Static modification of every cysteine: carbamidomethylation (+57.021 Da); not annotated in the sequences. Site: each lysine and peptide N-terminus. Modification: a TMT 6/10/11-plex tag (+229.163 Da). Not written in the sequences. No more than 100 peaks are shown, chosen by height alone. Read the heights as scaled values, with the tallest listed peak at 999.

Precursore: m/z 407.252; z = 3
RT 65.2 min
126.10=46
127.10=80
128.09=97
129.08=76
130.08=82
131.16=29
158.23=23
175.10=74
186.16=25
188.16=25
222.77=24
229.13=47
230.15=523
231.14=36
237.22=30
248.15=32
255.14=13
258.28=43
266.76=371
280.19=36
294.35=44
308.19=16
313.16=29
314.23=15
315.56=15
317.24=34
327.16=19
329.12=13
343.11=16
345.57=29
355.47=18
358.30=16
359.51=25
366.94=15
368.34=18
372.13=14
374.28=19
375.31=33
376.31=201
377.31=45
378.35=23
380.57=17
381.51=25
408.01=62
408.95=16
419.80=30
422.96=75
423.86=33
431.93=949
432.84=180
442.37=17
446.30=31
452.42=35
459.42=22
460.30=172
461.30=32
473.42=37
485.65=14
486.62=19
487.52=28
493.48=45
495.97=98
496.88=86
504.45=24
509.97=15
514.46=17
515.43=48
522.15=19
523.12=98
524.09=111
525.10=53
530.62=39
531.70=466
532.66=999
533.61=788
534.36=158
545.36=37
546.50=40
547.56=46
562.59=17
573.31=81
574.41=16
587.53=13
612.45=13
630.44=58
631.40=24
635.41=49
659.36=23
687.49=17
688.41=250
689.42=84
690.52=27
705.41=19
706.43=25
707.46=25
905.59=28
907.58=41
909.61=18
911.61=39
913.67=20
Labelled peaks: 175.10: y(1)+; 532.66: y(2)+; 266.76: y(2)++; 452.42: y(6)++; 317.24: b(1)+; 688.41: b(5)+; 523.12: b(6)++; 689.42: b(5)+ 13C
Possible peptides:
- SGAGWKR | 70%
- SGLSNKR | 10%
- something unlisted | 20%

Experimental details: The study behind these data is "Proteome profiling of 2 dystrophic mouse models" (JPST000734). The sample material stems from Mus musculus. Sample conditions: strain: C57BL/6 background; material: tibialis anterior muscle; health: mixed: healthy and Duchenne muscular dystrophy models; time: 80 weeks of age; multiplexed genotypes: wild type, mdx, mdx52 (3 mice each). The proteins had been digested by trypsin. Spectra from Q Exactive, fragmentation method CID. Fragment masses are of low resolution, good to about 0.5 m/z.